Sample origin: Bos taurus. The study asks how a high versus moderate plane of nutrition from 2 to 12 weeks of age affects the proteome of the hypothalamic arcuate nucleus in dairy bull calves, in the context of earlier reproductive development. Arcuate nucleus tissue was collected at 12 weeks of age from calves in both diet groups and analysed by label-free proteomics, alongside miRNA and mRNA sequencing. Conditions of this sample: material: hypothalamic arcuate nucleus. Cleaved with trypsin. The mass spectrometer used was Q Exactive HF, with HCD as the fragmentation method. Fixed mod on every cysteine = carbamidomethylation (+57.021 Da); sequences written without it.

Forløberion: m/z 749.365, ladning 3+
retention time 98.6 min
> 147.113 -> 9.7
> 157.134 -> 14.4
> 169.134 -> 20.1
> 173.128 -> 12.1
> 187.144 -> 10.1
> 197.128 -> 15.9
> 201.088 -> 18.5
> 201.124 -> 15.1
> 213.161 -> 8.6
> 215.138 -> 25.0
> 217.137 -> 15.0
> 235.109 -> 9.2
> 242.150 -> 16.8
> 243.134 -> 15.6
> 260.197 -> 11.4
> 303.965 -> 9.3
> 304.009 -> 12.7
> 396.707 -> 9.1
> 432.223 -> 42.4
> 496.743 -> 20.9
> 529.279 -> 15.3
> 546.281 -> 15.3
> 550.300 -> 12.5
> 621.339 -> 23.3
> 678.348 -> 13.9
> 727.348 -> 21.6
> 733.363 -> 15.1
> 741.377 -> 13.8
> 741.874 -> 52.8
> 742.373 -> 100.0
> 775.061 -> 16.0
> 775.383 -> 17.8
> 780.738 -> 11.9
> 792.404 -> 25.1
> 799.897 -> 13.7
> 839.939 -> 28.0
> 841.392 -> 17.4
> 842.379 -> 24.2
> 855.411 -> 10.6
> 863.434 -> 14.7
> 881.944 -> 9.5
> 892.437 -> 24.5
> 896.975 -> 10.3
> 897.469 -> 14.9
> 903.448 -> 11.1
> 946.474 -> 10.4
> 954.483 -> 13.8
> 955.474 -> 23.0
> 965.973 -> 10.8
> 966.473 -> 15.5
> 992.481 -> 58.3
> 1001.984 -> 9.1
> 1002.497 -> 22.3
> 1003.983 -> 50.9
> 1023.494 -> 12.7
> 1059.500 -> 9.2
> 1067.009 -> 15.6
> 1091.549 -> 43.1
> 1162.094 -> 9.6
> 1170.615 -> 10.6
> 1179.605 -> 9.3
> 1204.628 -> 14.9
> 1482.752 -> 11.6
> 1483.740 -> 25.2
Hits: {"ISDFGQMASGLHVDAGEAAELK": 0.90}
Chemical formula: C96H152N26O34S | Monoisotopic mass: 2245.0685 Da | Share of listed intensity explained: 13% | Protein match: Microtubule-associated protein (MAP2, F1MEW3) | Location: 1225-1246 | Species: Bos taurus | Measured neutral mass: 2245.073 Da | Residues whose order the peaks leave open: G5-Q6, M7-V13, D14-E20
What each peak is: {"y_1": 147.113, "y_2": 260.197, "y_9": 903.448, "y_16^2": 799.897, "y_18^2": 892.437, "y_19^2": 965.973, "y_20^2": 1023.494, "y_21^2": 1067.009, "b_2": 201.124, "y_17-17^2": 855.411, "a_2": 173.128, "y_19^2+i": 966.473}